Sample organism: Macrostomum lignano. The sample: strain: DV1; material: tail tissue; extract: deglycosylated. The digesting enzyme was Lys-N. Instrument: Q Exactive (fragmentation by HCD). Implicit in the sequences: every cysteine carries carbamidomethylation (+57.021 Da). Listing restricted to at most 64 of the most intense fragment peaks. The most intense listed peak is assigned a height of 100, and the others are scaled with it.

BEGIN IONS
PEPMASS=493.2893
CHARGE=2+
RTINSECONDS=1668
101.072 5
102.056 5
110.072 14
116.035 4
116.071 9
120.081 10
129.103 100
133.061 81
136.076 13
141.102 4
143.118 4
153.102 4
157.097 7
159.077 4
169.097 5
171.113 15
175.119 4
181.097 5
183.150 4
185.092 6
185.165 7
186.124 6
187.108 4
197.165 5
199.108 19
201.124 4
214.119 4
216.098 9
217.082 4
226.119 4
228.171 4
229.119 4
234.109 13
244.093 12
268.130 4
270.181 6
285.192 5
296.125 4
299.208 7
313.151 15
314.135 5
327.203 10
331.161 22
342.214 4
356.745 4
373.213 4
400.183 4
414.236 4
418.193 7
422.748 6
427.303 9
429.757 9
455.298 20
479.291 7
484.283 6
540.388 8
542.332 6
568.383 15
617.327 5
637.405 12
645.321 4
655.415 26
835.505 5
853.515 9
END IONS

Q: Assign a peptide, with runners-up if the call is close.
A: KGVGIISPTN
Reliability: 99%
Alternative assignments: nothing close

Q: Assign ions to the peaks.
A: y1 +N = 133.06 | y2 +T = 234.11 | y3 +P = 331.16 | y4 +S = 418.19 | b2 +KG = 186.12 | b3 +V = 285.19 | b4 +G = 342.21 | b5 +I = 455.30 | b6 +I = 568.38 | b7 +S = 655.42 | b9 +PT = 853.52 | y1-17 = 116.04 | y2-18 = 216.10 | y2-17 = 217.08 | y3-18 = 313.15 | y3-17 = 314.14 | y4-18 = 400.18 | b2-17 = 169.10 | b7-18 = 637.41 | b9-18 = 835.51 | a5 = 427.30 | a6 = 540.39 | precursor-18(2+) = 484.28 | internal GV-28 = 129.10 | internal GI-28 = 143.12 | internal GV = 157.10 | internal GI = 171.11 | internal PT-18 = 181.10 | internal SP = 185.09 | internal PT = 199.11 | internal IS = 201.12 | internal GVG = 214.12 | internal VGI = 270.18 | internal GVGI = 327.20

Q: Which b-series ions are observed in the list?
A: b2, b3, b4, b5, b6, b7 and b9.